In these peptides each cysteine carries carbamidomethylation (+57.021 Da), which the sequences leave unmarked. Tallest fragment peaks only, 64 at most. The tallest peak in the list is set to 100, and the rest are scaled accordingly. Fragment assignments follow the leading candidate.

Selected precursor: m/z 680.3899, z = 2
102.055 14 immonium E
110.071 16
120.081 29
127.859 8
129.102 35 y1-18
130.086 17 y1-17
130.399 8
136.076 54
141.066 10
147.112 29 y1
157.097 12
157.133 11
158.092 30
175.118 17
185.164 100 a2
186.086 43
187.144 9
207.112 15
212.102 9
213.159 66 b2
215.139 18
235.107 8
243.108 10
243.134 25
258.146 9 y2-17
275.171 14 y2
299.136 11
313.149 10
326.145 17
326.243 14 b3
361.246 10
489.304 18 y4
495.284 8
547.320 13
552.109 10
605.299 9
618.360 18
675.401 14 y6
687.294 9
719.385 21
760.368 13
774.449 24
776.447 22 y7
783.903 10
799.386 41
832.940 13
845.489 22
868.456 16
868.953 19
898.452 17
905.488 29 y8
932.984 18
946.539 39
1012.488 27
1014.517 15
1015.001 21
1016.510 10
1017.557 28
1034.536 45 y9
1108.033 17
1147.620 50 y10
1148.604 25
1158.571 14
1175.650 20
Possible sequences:
- IVLEETSVTIQK (0.99)
Formula: C60H106N14O21; Precursor error: -0.3 ppm; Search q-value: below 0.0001; From protein: Iron-siderophore ABC transporter (ATP-binding protein) (BATR1942_20610, A0ABM5M4K7); Protein positions: 15-26; Protein's organism: Bacillus atrophaeus; Residues whose order the peaks leave open: I1-V2, S7-V8, T9-I10
Likely also present: NAGTATAGVAWTIK (2+, m/z 680.86): 186.086 is b2, 243.108 is b3, 361.246 is y3, 547.320 is y4, 618.360 is y5, 774.449 is y7, 845.489 is y8, 946.539 is y9

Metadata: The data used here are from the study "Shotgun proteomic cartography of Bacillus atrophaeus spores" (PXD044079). Sample origin: Bacillus atrophaeus ATCC 9372. Peptides were produced with trypsin as the protease. Measurements were performed with Q Exactive HF as the instrument.